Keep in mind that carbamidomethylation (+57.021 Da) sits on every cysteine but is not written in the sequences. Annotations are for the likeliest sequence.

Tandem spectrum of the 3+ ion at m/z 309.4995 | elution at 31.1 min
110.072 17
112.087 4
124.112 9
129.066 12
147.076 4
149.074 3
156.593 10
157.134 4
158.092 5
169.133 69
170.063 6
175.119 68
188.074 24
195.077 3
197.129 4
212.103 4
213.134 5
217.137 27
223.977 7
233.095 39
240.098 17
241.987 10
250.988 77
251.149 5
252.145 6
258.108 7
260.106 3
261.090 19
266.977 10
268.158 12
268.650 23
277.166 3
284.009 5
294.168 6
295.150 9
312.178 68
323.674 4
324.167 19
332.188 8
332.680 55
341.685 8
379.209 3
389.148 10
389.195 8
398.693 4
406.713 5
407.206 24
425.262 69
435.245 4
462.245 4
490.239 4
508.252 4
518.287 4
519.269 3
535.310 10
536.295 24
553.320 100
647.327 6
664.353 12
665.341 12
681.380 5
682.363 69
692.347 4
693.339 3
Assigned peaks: y1 (175.119), y2 (312.178), y2(2+) (156.593), y3 (425.262), y3(2+) (213.134), y4 (553.320), y4(2+) (277.166), y5 (682.363), y5(2+) (341.685), y6(2+) (407.206), y1-NH3 (158.092), y2-H2O (294.168), y2-NH3 (295.150), y4-H2O (535.310), y4-NH3 (536.295), y4-NH3(2+) (268.650), y5-NH3 (665.341), y6-NH3(2+) (398.693), a2 (217.137), internal MQ[Deamidated]-CO (233.095), internal LH (251.149), internal Q[Deamidated]Q (258.108), internal MQ[Deamidated] (261.090), internal QLH (379.209), internal MQ[Deamidated]Q (389.148), internal Q[Deamidated]QLH (508.252), imm H (110.072), imm R-NH3 (112.087)
Proposed sequence: LMQ[Deamidated]QLHR (near certain)
Modifications: deamidation on Q3
Theoretical neutral mass: 925.4804 Da
Protein's organism: Homo sapiens
Measured neutral mass: 925.477 Da
Stretches of unproven order: none

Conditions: The sample originates from Homo sapiens. Protease used: trypsin. Fragmentation | HCD.